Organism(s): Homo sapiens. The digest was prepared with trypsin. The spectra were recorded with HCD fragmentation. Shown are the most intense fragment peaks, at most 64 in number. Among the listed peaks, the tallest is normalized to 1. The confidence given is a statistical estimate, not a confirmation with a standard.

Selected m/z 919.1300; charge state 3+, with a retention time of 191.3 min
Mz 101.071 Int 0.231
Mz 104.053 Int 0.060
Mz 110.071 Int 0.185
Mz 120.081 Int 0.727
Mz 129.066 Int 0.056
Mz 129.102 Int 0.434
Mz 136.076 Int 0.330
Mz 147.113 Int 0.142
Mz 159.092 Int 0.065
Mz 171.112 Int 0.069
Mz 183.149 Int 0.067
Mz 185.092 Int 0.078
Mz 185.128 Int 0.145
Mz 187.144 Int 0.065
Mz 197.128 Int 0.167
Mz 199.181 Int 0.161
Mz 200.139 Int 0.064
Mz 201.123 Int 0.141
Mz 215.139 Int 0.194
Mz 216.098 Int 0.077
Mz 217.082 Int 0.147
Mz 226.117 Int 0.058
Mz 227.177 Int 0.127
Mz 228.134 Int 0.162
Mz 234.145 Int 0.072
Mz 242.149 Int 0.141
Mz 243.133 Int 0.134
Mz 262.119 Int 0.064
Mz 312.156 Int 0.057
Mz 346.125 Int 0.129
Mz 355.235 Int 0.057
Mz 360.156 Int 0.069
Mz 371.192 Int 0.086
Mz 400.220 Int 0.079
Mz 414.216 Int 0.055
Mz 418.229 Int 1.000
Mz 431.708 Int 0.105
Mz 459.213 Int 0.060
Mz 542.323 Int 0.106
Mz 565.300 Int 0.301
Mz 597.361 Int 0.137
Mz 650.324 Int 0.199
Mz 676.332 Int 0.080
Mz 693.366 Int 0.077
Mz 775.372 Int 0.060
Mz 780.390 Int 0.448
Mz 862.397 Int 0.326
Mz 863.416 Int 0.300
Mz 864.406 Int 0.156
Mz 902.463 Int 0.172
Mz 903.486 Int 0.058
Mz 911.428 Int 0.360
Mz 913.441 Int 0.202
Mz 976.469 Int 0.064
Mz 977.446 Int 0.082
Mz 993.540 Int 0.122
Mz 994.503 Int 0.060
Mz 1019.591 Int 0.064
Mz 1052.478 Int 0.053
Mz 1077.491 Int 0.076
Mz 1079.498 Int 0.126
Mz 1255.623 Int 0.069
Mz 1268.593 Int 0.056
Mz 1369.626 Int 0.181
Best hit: LLQELNATQFNITDEIMSQFPSSK selected as M+1 (prob. 0.90)
Calculated mass: 2753.3582 Da
Source protein: Transforming growth factor beta-1-induced transcript 1 protein (TGFB1I1, O43294)
Measured neutral mass: 2754.368 Da (M+1 peak)
Fragment annotation: 147.113 is y1 | 234.145 is y2 | 418.229 is y4 | 565.300 is y5 | 693.366 is y6 | 780.390 is y7 | 911.428 is y8 | 1268.593 is y11 | 1369.626 is y12 | 1079.498 is y19²⁺ | 227.177 is b2 | 355.235 is b3 | 597.361 is b5 | 129.102 is y1-H2O | 400.220 is y4-H2O | 676.332 is y6-NH3 | 863.416 is y15-H2O²⁺ | 993.540 is b9-H2O | 1255.623 is b11-NH3 | 199.181 is a2 | 185.092 is internal PS | 187.144 is internal IT-CO | 197.128 is internal IT-H2O | 200.139 is internal LN-CO | 215.139 is internal IT | 216.098 is internal SQ | 217.082 is internal TD | 228.134 is internal LN | 242.149 is internal LQ | 243.133 is internal EL | 262.119 is internal FN | 346.125 is internal TDE | 371.192 is internal LQE | 101.071 is imm. Q | 104.053 is imm. M | 120.081 is imm. F